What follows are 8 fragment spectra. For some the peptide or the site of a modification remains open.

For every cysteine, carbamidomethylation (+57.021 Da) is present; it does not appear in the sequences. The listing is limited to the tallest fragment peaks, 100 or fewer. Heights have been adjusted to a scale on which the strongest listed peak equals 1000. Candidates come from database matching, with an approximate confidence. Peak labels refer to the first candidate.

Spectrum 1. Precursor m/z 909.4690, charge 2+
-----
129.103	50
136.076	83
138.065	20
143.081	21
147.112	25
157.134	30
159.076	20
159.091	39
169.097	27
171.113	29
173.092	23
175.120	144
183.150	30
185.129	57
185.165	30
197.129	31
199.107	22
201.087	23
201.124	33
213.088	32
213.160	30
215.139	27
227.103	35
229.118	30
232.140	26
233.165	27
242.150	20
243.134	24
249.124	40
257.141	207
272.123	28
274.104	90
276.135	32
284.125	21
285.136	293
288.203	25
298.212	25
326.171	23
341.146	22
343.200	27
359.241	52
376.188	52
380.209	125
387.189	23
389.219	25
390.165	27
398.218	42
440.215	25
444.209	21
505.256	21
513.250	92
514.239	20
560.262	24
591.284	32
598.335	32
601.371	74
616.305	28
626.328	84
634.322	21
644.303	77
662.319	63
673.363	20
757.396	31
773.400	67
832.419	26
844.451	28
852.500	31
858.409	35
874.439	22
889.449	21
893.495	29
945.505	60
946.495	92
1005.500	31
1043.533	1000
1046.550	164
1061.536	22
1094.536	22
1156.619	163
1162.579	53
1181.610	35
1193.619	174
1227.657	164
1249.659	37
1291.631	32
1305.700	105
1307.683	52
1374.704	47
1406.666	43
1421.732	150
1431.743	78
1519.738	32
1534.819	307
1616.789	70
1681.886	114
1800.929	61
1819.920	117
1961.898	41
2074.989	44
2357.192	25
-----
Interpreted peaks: 1043.533 -> y10 | 1227.657 -> y12 | 1156.619 -> y11 | 175.120 -> y1 | 946.495 -> y9 | 274.104 -> b3 | 1431.743 -> y14 | 644.303 -> b7-H2O | 662.319 -> b7 | 1374.704 -> y13 | 591.284 -> b6 | 276.135 -> internal GFA | 757.396 -> b8-H2O | 232.140 -> y2 | 389.219 -> internal LGFA | 440.215 -> internal PGGEV | 387.189 -> b4 | 341.146 -> internal PGGE | 634.322 -> a7 | 444.209 -> b5 | 889.449 -> y8 | 505.256 -> y4 | 159.076 -> b2
Sequence: TGDLGFALPGGEVVCLGR
Reliability: 0.90
Elemental formula: C79H128N22O25S
Theoretical neutral mass: 1816.9142 Da
Precursor neutral mass: 1816.923 Da

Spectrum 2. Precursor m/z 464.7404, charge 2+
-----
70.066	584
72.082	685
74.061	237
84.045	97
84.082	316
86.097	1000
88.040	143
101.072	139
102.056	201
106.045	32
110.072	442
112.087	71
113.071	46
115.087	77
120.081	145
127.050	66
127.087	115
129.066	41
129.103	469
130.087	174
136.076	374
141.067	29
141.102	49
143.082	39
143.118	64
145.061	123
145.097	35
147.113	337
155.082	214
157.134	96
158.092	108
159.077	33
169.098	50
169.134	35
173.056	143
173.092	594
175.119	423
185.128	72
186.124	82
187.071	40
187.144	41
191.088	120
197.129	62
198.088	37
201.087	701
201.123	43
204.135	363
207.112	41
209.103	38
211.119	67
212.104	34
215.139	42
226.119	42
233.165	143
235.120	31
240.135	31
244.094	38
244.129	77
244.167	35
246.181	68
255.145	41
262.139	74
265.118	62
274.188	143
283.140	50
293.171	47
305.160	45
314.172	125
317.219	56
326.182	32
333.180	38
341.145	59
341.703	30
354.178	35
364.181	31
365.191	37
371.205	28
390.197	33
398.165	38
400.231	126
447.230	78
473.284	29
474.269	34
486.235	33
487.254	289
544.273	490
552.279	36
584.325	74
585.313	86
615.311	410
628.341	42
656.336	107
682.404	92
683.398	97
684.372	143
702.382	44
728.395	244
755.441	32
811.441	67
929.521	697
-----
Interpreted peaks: 86.097 -> L/I immonium | 201.087 -> b2 | 173.092 -> a2 | 70.066 -> P immonium | 544.273 -> y6 | 129.103 -> y1-H2O | 615.311 -> y7 | 147.113 -> y1 | 84.082 -> K-NH3 immonium | 487.254 -> y5 | 728.395 -> y8 | 102.056 -> E immonium | 130.087 -> y1-NH3 | 88.040 -> D immonium | 314.172 -> b3 | 84.045 -> E-H2O immonium | 244.129 -> y5++ | 262.139 -> y2 | 341.145 -> internal PGAD | 283.140 -> internal AGPG | 226.119 -> internal AGP | 333.180 -> y3 | 244.094 -> internal GAD | 212.104 -> internal GPG | 390.197 -> y4 | 235.120 -> y5-H2O++
Sequence: AELAGPGADK
Reliability: 0.99
Elemental formula: C39H65N11O15
Theoretical neutral mass: 927.4662 Da
Precursor neutral mass: 927.466 Da

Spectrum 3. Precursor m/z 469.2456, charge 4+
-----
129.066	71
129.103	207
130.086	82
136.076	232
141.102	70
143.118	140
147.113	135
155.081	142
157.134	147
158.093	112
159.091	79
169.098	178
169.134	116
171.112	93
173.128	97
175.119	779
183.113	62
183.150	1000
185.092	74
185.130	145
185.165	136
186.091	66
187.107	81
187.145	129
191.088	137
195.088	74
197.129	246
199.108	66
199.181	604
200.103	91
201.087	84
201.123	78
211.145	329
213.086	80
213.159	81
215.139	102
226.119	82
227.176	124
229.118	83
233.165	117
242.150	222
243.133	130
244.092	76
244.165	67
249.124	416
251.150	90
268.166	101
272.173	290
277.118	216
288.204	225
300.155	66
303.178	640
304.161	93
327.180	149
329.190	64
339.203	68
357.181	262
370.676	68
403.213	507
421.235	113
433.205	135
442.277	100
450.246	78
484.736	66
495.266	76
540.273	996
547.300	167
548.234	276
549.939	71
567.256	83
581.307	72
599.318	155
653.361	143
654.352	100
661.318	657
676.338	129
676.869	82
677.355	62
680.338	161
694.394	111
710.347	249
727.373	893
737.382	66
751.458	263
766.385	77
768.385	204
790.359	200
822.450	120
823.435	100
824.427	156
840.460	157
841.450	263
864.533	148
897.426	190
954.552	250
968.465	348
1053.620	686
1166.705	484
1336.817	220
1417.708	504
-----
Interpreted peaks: 540.273 -> y4 | 727.373 -> b14-H2O++ | 175.119 -> y1 | 199.181 -> a2 | 403.213 -> y3 | 1417.708 -> y13 | 968.465 -> y8 | 272.173 -> y2 | 768.385 -> y6 | 897.426 -> y7 | 327.180 -> y5++ | 653.361 -> y5 | 227.176 -> b2 | 158.093 -> y1-NH3 | 200.103 -> internal GAA | 549.939 -> y15+++ | 484.736 -> y8++
Sequence: LITEHGAAIAEDLHMPR
Reliability: 0.99
Elemental formula: C81H132N24O25S
Theoretical neutral mass: 1872.9516 Da
Precursor neutral mass: 1872.953 Da

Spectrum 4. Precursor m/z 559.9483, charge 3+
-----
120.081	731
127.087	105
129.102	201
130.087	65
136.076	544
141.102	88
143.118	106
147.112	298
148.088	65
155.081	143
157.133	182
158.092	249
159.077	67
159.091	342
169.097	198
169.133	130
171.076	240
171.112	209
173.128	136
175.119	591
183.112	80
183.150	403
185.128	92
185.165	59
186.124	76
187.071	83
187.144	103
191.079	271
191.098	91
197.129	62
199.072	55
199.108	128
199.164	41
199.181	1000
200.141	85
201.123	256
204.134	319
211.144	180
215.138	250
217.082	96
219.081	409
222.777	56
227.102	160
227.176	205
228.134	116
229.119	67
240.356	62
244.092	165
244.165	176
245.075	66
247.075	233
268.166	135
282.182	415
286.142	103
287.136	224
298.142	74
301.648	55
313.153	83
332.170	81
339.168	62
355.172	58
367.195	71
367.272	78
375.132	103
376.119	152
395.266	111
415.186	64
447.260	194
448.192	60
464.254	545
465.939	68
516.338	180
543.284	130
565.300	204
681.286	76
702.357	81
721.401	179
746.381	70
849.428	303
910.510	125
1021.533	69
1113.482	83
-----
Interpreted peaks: 199.181 -> a2 | 120.081 -> F immonium | 464.254 -> y4 | 136.076 -> Y immonium | 204.134 -> y2 | 849.428 -> y7 | 147.112 -> y1 | 227.176 -> b2 | 565.300 -> y5 | 129.102 -> y1-H2O | 376.119 -> internal DME | 375.132 -> internal MEN | 702.357 -> y6 | 186.124 -> y2-H2O | 367.195 -> y3 | 130.087 -> y1-NH3
Sequence: LLDMENLFHTPYGK
Reliability: 0.99
Elemental formula: C77H116N18O22S
Theoretical neutral mass: 1676.8232 Da
Precursor neutral mass: 1676.823 Da

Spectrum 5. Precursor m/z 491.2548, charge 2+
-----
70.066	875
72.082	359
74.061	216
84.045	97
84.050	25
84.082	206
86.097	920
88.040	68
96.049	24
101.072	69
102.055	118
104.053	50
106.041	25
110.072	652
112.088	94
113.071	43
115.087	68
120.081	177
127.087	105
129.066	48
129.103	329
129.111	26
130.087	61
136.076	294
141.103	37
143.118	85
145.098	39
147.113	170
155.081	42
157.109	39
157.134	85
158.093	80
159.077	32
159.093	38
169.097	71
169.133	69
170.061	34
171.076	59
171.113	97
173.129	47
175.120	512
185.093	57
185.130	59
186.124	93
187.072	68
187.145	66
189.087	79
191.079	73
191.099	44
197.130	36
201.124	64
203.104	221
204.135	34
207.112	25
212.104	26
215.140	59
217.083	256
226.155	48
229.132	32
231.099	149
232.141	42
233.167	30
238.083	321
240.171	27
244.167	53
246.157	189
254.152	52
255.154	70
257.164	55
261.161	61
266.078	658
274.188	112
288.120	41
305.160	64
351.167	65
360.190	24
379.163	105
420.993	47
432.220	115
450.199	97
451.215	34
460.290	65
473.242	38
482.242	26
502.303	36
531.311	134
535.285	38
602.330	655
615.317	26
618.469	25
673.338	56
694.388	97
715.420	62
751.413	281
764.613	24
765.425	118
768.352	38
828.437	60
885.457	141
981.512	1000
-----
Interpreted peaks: 86.097 -> L/I immonium | 175.120 -> y1 | 136.076 -> Y immonium | 217.083 -> b2 | 74.061 -> a1 | 246.157 -> y2 | 765.425 -> y7 | 432.220 -> y8-NH3++ | 694.388 -> y6 | 112.088 -> R-NH3 immonium | 158.093 -> y1-NH3 | 189.087 -> a2 | 88.040 -> D immonium | 460.290 -> y4 | 257.164 -> y5-H2O++ | 288.120 -> b3 | 157.109 -> y1-H2O | 229.132 -> y2-NH3
Sequence: TDAYATLAR
Reliability: 0.95
Elemental formula: C42H68N12O15
Theoretical neutral mass: 980.4927 Da
Precursor neutral mass: 980.495 Da

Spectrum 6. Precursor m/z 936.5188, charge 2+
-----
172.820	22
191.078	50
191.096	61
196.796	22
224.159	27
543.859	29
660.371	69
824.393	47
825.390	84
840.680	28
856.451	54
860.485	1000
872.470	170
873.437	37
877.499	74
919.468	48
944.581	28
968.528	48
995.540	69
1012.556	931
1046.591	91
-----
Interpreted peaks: 860.485 -> y8 | 1012.556 -> b10 | 995.540 -> b10-NH3 | 856.451 -> b8
Sequence: ATKRAQEAVGAISTALER
Reliability: 0.60
Precursor neutral mass: 1871.023 Da

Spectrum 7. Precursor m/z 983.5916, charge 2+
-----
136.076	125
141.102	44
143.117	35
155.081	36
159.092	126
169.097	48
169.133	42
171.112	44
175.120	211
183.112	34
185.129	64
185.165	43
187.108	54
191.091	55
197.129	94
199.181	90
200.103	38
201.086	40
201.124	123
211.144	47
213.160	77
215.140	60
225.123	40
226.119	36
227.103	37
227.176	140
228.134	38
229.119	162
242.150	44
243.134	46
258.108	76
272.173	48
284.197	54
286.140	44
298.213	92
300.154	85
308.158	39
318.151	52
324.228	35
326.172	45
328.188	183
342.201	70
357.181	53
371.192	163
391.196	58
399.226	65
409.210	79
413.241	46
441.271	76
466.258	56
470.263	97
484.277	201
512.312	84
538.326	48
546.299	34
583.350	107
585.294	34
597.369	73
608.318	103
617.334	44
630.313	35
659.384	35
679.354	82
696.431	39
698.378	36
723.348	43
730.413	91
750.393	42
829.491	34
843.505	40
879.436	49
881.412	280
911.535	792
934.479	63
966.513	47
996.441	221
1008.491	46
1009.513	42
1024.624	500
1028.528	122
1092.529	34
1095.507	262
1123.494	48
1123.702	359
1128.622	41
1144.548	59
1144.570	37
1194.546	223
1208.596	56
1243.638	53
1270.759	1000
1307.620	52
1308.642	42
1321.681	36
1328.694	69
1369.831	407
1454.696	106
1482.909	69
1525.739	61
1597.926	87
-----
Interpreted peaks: 1270.759 -> y11 | 911.535 -> y8 | 1024.624 -> y9 | 1369.831 -> y12 | 1123.702 -> y10 | 175.120 -> y1 | 484.277 -> b5 | 328.188 -> internal DLV | 371.192 -> internal LAAD | 229.119 -> internal DL | 227.176 -> b2 | 201.124 -> internal DL-CO | 470.263 -> internal INEL | 197.129 -> internal PV | 298.213 -> b3 | 199.181 -> a2 | 1597.926 -> y14 | 300.154 -> internal ADL | 213.160 -> internal LV | 258.108 -> internal AAD | 597.369 -> b6 | 1482.909 -> y13 | 399.226 -> internal ADLV | 185.129 -> internal LA | 215.140 -> internal EL-CO | 466.258 -> b5-H2O | 357.181 -> internal INE | 211.144 -> internal LP | 243.134 -> internal EL | 185.165 -> internal LV-CO | 169.133 -> internal PV-CO | 843.505 -> b8 | 225.123 -> internal EL-H2O | 696.431 -> b7 | 228.134 -> internal IN | 698.378 -> y6-NH3 | 585.294 -> y5-NH3
Sequence: LLAADLVFVLPVINELAR
Reliability: 0.99
Elemental formula: C93H156N22O24
Theoretical neutral mass: 1965.1663 Da
Precursor neutral mass: 1965.169 Da

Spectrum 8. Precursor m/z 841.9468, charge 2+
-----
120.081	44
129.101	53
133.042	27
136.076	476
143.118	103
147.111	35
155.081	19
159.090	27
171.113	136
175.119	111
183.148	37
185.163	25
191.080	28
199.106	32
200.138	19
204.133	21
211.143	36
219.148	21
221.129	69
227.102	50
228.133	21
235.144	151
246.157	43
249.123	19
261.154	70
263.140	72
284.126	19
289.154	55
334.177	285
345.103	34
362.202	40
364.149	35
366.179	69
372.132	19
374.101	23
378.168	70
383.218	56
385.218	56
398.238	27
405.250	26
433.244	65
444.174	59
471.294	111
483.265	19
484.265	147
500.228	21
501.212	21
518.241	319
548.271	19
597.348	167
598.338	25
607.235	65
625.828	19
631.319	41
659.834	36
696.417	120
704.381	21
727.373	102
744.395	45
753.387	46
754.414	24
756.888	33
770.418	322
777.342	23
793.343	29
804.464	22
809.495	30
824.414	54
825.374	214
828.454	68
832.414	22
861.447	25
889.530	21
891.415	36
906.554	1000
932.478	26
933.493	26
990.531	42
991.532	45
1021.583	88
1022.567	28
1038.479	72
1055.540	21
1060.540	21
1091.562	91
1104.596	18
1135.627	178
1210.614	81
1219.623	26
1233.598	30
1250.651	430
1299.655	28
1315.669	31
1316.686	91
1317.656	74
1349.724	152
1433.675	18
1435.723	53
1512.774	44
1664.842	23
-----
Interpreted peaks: 906.554 -> y8 | 136.076 -> Y immonium | 1250.651 -> y11 | 334.177 -> b3 | 1135.627 -> y10 | 597.348 -> y5 | 1349.724 -> y12 | 235.144 -> internal VY-CO | 484.265 -> y4 | 171.113 -> b2 | 696.417 -> y6 | 175.119 -> y1 | 143.118 -> a2 | 1021.583 -> y9 | 263.140 -> internal VY | 378.168 -> internal YVD | 433.244 -> b4 | 444.174 -> internal VDND | 383.218 -> y3 | 1512.774 -> y13 | 246.157 -> y2 | 183.148 -> internal PI-CO | 211.143 -> internal PI | 345.103 -> internal DND | 756.888 -> y13++ | 809.495 -> y7 | 405.250 -> y7++ | 777.342 -> b7 | 889.530 -> y8-NH3 | 548.271 -> b5 | 625.828 -> y11++
Sequence: AVYVDNDPIVLTHAR
Reliability: 0.99
Elemental formula: C75H119N21O23
Theoretical neutral mass: 1681.8788 Da
Precursor neutral mass: 1681.879 Da

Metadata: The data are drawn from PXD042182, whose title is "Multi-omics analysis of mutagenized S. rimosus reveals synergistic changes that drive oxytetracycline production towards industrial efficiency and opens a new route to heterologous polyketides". Species sampled: Streptomyces rimosus subsp. rimosus. Peptides were produced with trypsin as the protease. Instrument | Q Exactive HF. Fragment peaks have been charge-reduced to 1+ wherever their charge could be determined.